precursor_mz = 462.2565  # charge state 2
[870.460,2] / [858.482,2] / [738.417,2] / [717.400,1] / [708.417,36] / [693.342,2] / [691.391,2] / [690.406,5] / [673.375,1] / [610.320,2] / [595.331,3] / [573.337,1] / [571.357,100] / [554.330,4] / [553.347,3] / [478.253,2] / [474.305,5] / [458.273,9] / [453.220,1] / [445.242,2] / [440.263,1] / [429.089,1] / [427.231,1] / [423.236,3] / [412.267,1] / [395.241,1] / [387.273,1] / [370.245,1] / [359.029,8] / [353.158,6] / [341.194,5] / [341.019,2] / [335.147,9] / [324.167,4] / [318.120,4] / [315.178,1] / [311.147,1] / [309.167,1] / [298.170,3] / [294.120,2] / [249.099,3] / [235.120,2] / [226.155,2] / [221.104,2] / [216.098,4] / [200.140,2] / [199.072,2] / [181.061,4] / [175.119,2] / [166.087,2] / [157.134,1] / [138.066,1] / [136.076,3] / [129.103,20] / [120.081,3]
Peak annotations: y3 +RVI at 387.273, y4 +S at 474.305, y5 +P at 571.357, y6 +H at 708.417, b2 +SQ at 216.098, b3 +H at 353.158, b6 +PSR at 693.342, y3-NH3 at 370.245, y5-H2O at 553.347, y5-NH3 at 554.330, y6-H2O at 690.406, y6-NH3 at 691.391, b2-NH3 at 199.072, b3-H2O at 335.147, internal HP at 235.120, internal PSR at 341.194, internal PSRV at 440.263, internal HPSR at 478.253
Peptide call: SQHPSRVI
Certainty: confident, 99%
Formula: C39H66N14O12; Monoisotopic mass: 922.4985 Da; Bonds covered: 5 of 7; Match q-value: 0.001; Protein match: T cell receptor beta variable 20-1 (TRBV20-1, A0A075B6N2); Species: Homo sapiens; Stretches of unproven order: S1-Q2, V7-I8

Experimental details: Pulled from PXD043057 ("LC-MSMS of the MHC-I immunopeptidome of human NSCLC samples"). The specimen is from Homo sapiens. Sample conditions: material: lung tumor tissue; clinical group: non-small cell lung carcinoma; extract: MHC class I immunoprecipitation (W6/32), eluted peptides. The peptides went into the measurement without being digested by a protease. Data were collected on orbitrap.